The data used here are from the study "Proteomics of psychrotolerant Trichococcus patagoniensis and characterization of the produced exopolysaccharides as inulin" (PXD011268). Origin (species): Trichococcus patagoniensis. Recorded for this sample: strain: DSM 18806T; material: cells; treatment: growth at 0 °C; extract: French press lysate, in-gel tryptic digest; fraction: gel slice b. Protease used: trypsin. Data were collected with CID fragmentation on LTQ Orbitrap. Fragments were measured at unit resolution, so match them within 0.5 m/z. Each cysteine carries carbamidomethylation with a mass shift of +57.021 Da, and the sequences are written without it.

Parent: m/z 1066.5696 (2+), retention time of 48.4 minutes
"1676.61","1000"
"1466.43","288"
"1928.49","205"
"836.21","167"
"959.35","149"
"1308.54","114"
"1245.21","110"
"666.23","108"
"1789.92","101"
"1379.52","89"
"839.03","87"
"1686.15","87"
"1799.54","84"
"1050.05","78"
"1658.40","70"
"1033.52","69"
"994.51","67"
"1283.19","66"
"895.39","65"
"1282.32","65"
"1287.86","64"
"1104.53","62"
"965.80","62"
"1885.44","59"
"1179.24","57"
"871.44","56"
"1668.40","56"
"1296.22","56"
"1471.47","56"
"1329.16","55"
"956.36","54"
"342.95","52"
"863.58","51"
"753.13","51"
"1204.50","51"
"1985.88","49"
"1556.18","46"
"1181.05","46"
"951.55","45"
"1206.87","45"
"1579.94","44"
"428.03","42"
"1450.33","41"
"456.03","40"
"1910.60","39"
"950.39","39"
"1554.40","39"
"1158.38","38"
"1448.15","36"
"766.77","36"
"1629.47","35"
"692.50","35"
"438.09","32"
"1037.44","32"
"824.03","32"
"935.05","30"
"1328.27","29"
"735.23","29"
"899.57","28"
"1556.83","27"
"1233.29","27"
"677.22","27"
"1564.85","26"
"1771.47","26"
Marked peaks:
ion	m/z
y8+	836.21
y11+	1179.24
y12+	1308.54
y13+	1379.52
y16+	1676.61
y16++	839.03
y17+	1789.92
y17++	895.39
y18++	959.35
b3+	342.95
b4+	456.03
b7+	753.13
b17+	1799.54
b18+	1928.49
b19+	1985.88
b4-H2O+	438.09
b7-H2O+	735.23
b6+ or y6+	666.23
y14+ or b14+	1466.43
Ranking:
1. TIQIPLSAEDLDGLGYLEGK | 0.99
Modified residues: none; Elemental formula: C95H154N22O33; Calculated mass: 2131.1049 Da; Precursor error: +9.3 ppm; Explained intensity: 56%; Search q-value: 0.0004; Protein match: Glucose-6-phosphate isomerase (pgi, A0A2T5IJ61); Location: 337-356; Observed mass: 2131.125 Da; Residues the ladder does not order: T1-I2, P5-S7, D10-D12, G13-L17